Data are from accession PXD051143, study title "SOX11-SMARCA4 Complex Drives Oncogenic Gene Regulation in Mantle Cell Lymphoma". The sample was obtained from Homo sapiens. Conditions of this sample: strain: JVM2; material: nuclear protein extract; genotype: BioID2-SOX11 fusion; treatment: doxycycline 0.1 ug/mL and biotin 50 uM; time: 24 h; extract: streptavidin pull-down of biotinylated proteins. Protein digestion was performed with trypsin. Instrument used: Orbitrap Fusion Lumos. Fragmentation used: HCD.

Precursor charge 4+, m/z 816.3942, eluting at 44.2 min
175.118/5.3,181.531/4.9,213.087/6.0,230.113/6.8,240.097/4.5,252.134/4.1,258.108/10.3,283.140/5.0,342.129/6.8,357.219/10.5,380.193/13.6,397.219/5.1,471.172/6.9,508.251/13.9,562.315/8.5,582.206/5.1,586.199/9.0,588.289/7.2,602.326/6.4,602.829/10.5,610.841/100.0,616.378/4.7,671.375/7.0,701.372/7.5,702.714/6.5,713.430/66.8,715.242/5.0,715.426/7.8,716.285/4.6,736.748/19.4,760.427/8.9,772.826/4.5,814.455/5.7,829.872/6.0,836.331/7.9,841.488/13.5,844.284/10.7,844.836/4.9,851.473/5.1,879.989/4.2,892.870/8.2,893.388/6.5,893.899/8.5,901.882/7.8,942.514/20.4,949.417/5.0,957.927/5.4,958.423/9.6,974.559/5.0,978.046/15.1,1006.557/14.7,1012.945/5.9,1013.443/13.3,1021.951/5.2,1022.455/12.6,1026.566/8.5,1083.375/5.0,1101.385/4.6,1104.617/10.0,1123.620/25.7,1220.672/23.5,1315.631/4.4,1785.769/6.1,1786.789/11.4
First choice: QEPDEEDEEPPHQQLLQPPGQQPSQLLR [90%]
Mods: none
Formula: C139H216N40O51
Calculated monoisotopic mass: 3261.5538 Da
Error: -1.9 ppm
Intensity explained: 66%
Source protein: Transcription factor SOX-11 (SOX11, P35716)
Protein positions: 241-268
Observed mass: 3261.548 Da
Stretches of unproven order: Q1-E2, P3-E9, P10-Q14, G20-Q21, S24-L27
Interpreted peaks: y1 175.118; y5 616.378; y6 713.430; y6(2+) 357.219; y7 841.488; y9 1026.566; y10 1123.620; y10(2+) 562.315; y11 1220.672; y11(2+) 610.841; b2 258.108; b9 1101.385; b14(2+) 844.836; b16(2+) 957.927; b17(2+) 1021.951; y11-NH3(2+) 602.326; b2-H2O 240.097; b5-NH3 582.206; b9-H2O 1083.375; b14-NH3(2+) 836.331; b15-NH3(2+) 892.870; b17-H2O(2+) 1012.945; b17-NH3(2+) 1013.443; a2 230.113; internal PD 213.087; internal PPG 252.134; internal PGQ 283.140; internal EPD 342.129; internal QPPG 380.193; internal EPDE 471.172; internal PPGQQ 508.251; internal PDEED 586.199; internal PPHQQ 588.289; internal PPHQQL 701.372; internal PDEEDE 715.242; b16(2+) M+1 958.423